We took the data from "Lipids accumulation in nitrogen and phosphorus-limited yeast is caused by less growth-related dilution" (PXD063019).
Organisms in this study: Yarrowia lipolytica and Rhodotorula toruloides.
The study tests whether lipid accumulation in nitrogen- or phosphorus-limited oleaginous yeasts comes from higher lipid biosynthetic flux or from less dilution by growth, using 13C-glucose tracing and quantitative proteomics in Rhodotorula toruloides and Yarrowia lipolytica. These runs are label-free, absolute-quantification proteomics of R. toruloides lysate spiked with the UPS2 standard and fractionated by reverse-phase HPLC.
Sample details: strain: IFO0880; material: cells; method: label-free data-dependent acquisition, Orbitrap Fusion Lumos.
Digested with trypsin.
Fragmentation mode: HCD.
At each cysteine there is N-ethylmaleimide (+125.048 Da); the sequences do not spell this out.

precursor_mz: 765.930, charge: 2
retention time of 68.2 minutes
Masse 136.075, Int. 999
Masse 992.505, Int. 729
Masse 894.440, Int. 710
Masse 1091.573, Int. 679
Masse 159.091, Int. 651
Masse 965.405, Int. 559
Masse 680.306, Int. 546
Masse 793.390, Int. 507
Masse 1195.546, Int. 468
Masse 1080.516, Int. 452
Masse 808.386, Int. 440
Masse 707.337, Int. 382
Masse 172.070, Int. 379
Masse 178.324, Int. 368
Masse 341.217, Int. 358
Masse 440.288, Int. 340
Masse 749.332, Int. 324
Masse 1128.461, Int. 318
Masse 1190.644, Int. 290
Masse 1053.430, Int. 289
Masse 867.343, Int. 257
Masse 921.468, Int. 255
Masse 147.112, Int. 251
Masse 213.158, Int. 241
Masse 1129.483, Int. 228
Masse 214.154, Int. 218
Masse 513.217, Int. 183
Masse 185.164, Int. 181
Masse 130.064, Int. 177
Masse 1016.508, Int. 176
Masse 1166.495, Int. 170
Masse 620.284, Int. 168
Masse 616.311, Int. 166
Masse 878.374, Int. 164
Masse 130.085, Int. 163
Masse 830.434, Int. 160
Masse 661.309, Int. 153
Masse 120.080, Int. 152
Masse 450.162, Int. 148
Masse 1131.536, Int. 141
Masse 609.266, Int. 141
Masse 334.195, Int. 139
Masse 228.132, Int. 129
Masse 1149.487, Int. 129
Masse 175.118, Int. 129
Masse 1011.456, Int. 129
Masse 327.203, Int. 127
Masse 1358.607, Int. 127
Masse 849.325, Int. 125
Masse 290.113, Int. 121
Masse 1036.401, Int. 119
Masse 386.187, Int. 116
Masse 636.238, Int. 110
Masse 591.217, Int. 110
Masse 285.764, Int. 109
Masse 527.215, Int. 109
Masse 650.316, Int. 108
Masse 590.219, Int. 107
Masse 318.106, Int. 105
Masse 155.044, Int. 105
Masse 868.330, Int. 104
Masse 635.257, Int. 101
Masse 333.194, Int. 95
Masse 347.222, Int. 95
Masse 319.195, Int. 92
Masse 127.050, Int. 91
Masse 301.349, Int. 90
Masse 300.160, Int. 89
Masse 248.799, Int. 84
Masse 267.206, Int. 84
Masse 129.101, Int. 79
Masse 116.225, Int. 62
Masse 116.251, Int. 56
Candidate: LVQVVALTGGMSVEK
Estimated probability: 99%
Elemental formula: C67H119N17O21S
Calculated monoisotopic mass: 1529.8487 Da
Explained intensity: 27%
Interpreted peaks: y1 147.112, y6 650.316, y7 707.337, y8 808.386, y9 921.468, y10 992.505, y11 1091.573, y12 1190.644, b2 213.158, b3 341.217, b4 440.288, y1-H2O 129.101, y1-NH3 130.085, a2 185.164, internal-VQV 327.203
Probably co-isolated: GNYDWTIAM[Oxidation]EWK (2+, m/z 765.34): b2 172.070, b4 450.162, y4 609.266, b5 636.238, y5 680.306, y6 793.390, y7 894.440, y8 1080.516, y9 1195.546, y10 1358.607